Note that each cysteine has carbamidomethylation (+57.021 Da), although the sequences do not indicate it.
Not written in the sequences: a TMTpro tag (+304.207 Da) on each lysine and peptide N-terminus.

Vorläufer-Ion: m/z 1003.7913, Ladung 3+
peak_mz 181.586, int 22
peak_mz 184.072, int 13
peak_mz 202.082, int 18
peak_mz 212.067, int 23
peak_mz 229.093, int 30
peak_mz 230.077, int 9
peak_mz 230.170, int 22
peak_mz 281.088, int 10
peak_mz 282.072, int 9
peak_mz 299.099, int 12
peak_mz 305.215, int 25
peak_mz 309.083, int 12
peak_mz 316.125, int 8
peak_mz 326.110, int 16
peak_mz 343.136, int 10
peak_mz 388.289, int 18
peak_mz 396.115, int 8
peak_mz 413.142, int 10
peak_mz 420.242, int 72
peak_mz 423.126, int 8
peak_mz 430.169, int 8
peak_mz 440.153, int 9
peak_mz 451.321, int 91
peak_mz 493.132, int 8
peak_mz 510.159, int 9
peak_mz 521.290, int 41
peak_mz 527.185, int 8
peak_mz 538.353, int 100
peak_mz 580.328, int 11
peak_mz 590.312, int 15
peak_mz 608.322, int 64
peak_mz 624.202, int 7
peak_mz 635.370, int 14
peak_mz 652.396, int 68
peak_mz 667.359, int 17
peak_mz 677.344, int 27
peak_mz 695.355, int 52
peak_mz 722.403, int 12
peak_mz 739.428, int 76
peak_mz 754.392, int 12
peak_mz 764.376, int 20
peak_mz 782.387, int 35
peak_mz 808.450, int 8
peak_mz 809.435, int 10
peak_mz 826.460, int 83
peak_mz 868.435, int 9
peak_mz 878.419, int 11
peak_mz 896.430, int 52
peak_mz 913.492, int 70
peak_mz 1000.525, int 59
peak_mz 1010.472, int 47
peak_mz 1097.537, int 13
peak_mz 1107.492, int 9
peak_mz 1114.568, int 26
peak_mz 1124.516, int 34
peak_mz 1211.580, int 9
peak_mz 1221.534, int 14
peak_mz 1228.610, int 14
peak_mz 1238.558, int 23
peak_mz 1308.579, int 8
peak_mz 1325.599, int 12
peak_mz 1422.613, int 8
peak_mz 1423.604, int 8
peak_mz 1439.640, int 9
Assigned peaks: y2 538.353, y1 451.321, y5 826.460, y4 739.428, b1 420.242, y6 913.492, y3 652.396, b3 608.322, y7 1000.525, b4 695.355, b6 896.430, b7 1010.472, b2 521.290, b5 782.387, b8 1124.516, internal NN 229.093, b4-H2O 677.344, y8 1114.568, tag ion 305.215, b9 1238.558, b5-H2O 764.376, internal SN 202.082, a4 667.359, b3-H2O 590.312, y9 1228.610, y3-NH3 635.370, b9-NH3 1221.534, internal SN-H2O 184.072, y8-NH3 1097.537, b10 1325.599, a5 754.392, y4-NH3 722.403, a3 580.328, b6-H2O 878.419, y5-NH3 809.435, internal NNN 343.136, b8-NH3 1107.492, y9-NH3 1211.580, b11 1439.640, a6 868.435, internal SNN 316.125, b11-NH3 1422.613, y5-H2O 808.450, internal SNNN 430.169
Candidate peptides:
#1 DTSSSNNNNSNNNNNNSSSSNSK: near certain, 99%
Precursor mass error: -0.9 ppm
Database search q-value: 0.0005
Protein: Eukaryotic translation initiation factor 5, putative (PF3D7_1206700, Q8I5X8)
Taxon: Plasmodium falciparum
Neutral mass: 3008.352 Da
Order taken from the database: none

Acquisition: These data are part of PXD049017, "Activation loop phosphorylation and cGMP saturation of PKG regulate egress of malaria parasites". Species: Plasmodium falciparum 3D7. Saponin-lysed schizonts, urea extraction, LysC/trypsin digestion, TMTpro 18-plex labelling, SMOAC (TiO2 and Fe-NTA) phosphopeptide enrichment, high-pH reversed-phase fractionation; nanoLC on 50 cm EASY-Spray column, Orbitrap DDA with HCD MS2 and SPS MS3. The sample: strain: 3D7; material: schizonts; treatment: compound 2 for 2 h then washout for 15 min; extract: phosphopeptides (SMOAC TiO2 and Fe-NTA), high pH reversed-phase fraction; tmt mix: PKG-GFP control, pkg T695A and pkg T695E lines (rapamycin treated), 3 biological x 2 technical replicates; fraction: 4. Protease used: trypsin. Precursors were fragmented using HCD; instrument: Orbitrap Eclipse.